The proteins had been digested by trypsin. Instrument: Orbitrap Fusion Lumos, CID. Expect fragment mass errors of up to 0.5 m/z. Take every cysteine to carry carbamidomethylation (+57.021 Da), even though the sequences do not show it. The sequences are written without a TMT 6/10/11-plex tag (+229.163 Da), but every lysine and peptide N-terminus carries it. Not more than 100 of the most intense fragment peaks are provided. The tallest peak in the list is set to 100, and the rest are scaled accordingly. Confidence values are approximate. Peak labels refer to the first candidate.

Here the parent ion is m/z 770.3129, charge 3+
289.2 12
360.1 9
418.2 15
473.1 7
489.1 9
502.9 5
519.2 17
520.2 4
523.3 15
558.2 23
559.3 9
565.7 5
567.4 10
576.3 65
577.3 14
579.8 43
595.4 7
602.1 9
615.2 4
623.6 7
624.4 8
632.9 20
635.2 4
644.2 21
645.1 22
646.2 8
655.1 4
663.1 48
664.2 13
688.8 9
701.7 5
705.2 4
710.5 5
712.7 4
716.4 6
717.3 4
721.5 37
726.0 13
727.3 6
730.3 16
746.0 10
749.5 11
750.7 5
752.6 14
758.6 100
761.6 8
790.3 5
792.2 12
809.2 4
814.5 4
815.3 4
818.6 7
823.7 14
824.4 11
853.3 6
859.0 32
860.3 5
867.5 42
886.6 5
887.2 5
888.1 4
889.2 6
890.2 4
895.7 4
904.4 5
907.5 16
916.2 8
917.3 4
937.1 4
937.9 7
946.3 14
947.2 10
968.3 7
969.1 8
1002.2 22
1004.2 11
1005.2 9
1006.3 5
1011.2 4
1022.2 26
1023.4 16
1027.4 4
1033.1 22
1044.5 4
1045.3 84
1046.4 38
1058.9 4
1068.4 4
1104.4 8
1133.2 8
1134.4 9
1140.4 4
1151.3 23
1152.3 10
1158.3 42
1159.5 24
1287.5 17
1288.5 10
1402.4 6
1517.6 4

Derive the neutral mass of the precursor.
The expression (m/z − 1.00728) × 3 evaluates to 2307.917 Da.

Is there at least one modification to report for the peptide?
Yes. What should be reported: phosphorylation on S2.

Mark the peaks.
289.2 [y2 +NR], 418.2 [y3 +E], 519.2 [y4 +T], 663.1 [y6 +SG], 792.2 [y7 +E], 907.5 [y8 +D], 1022.2 [y9 +D], 1151.3 [y10 +E], 632.9 [y11++ +I], 726.0 [y13++ +GE], 790.3 [y14++ +E], 730.3 [b4], 916.2 [b6 +EG], 1045.3 [b7 +E], 523.3 [b7++], 1158.3 [b8 +I], 579.8 [b8++], 1287.5 [b9 +E], 644.2 [b9++], 1402.4 [b10 +D], 701.7 [b10++], 1517.6 [b11 +D], 823.7 [b12++ +E], 867.5 [b13++ +S], 895.7 [b14++ +G], 946.3 [b15++ +T], 558.2 [y5-H2O], 645.1 [y6-H2O], 889.2 [y8-H2O], 1134.4 [y10-NH3], 1027.4 [b7-H2O], 1140.4 [b8-H2O], 595.4 [b9-H3PO4++], 710.5 [b11-H3PO4++], 576.3 [y5 or y10++], 520.2 [y4 iso1], 559.3 [y5-H2O iso1], 664.2 [y6 iso1], 917.3 [b6 iso1], 1023.4 [y9 iso1], 1046.4 [b7 iso1], 1152.3 [y10 iso1], 1159.5 [b8 iso1], 1288.5 [b9 iso1]

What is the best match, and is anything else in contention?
{"FS(ph)GEEGEIEDDESGTENR": 0.99}